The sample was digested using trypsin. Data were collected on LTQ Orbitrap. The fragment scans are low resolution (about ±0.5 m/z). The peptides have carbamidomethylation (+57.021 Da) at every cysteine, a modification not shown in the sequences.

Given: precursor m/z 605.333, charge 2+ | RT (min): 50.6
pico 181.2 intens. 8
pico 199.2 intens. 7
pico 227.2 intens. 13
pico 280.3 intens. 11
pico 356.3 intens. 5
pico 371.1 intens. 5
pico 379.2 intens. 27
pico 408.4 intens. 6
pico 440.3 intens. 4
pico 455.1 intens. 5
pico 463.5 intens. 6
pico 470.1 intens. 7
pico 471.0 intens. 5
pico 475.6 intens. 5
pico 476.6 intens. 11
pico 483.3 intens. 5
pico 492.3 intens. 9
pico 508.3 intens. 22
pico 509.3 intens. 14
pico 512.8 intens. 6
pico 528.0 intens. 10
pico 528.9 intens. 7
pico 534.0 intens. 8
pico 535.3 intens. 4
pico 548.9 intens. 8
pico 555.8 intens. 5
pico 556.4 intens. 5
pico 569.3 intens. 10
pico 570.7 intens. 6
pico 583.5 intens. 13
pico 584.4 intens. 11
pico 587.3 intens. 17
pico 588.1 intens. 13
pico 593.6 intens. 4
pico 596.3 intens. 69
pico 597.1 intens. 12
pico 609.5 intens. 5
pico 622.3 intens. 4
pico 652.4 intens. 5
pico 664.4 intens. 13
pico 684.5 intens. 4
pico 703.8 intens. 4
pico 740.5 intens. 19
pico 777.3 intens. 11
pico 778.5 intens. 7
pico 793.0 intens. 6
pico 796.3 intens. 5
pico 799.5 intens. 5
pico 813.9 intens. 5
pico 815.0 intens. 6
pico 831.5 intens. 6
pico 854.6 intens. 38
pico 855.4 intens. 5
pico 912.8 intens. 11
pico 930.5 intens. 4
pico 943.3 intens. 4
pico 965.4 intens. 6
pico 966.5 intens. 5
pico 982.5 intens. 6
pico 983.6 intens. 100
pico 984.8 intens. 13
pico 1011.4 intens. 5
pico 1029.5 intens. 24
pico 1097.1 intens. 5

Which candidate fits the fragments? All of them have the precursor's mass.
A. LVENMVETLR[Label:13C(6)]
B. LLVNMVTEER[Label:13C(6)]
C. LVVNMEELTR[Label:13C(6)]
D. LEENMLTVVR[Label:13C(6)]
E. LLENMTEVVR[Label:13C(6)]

Which one? E, LLENMTEVVR[Label:13C(6)]. Matches (b and y ions) = 6 for A, 8 for B, 5 for C, 9 for D and 18 for E.

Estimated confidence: very strong
Assigned peaks:
ion	m/z
y1+	181.2
a2+	199.2
b2+	227.2
y2+	280.3
b3+	356.3
y3+	379.2
y8++	492.3
y4+	508.3
y9++	548.9
b5-H2O+	583.5
parent-H2O++	596.3
y5+	609.5
b6-H2O+	684.5
y6+	740.5
b7+	831.5
y7+	854.6
y7+ isotope	855.4
b8+	930.5
y8+	983.6
y8+ isotope	984.8
b9-H2O+	1011.4
b9+	1029.5